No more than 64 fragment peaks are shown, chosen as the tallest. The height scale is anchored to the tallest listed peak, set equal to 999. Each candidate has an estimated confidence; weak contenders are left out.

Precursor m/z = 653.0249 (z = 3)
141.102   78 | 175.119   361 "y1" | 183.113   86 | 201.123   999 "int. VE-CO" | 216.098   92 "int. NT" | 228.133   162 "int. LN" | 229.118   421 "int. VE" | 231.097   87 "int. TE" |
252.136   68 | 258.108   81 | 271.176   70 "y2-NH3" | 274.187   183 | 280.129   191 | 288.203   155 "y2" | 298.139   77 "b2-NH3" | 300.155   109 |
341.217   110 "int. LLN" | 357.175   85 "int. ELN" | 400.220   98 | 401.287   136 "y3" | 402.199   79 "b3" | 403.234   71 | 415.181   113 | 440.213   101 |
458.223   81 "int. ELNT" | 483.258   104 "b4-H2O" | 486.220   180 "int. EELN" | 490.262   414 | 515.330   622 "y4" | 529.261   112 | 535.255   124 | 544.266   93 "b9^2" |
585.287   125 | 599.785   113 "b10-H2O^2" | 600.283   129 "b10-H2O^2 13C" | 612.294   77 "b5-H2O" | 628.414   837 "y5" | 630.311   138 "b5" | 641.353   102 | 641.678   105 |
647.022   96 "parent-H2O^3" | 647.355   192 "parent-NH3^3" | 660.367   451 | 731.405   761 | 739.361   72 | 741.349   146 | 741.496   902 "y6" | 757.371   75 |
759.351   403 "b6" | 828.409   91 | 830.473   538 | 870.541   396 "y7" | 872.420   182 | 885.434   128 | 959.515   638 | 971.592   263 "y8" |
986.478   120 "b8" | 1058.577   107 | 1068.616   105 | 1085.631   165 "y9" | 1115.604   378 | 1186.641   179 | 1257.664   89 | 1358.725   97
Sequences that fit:
1. (cam)-EKSVEELNTELLNLLR (0.55)
2. EK(cam)SVEELNTELLNLLR (0.10)
3. E(cam)KSVEELNTELLNLLR (0.05)

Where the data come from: Experimental condition: method: data-dependent acquisition. Proteolytic enzyme: trypsin. Fragmentation was done with HCD.